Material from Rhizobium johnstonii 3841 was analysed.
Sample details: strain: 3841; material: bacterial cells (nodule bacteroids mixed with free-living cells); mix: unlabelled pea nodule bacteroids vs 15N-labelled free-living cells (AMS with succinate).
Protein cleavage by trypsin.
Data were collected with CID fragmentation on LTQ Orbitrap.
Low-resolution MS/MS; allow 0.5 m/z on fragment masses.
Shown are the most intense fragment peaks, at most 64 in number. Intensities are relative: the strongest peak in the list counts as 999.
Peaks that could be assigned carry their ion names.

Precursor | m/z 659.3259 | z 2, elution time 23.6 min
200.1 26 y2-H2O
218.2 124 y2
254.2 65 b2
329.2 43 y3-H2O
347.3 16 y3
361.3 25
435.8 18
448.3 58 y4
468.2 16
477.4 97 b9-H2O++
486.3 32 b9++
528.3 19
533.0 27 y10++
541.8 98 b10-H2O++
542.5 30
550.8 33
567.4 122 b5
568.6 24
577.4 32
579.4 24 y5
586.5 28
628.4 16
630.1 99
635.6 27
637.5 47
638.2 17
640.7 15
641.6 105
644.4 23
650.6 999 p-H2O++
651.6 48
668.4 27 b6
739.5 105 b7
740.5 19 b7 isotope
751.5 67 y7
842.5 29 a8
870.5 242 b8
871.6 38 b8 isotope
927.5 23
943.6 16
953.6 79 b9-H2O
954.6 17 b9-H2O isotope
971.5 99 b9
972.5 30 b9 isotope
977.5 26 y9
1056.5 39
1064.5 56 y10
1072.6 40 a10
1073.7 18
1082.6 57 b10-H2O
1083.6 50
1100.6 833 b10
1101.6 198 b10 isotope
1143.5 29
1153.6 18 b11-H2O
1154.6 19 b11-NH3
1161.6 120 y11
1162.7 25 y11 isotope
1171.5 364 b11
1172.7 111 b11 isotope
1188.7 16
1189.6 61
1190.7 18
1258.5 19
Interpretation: RPSPETAMTEAK
Chance of being right: 0.99
Next best: nothing close
Calculated mass: 1316.6395 Da | Precursor error: -1.7 ppm | Bond coverage: 10 of 11 | Protein match: Probable branched-chain-amino-acid aminotransferase (ilvE, Q1MJN7) | Residues: 146-157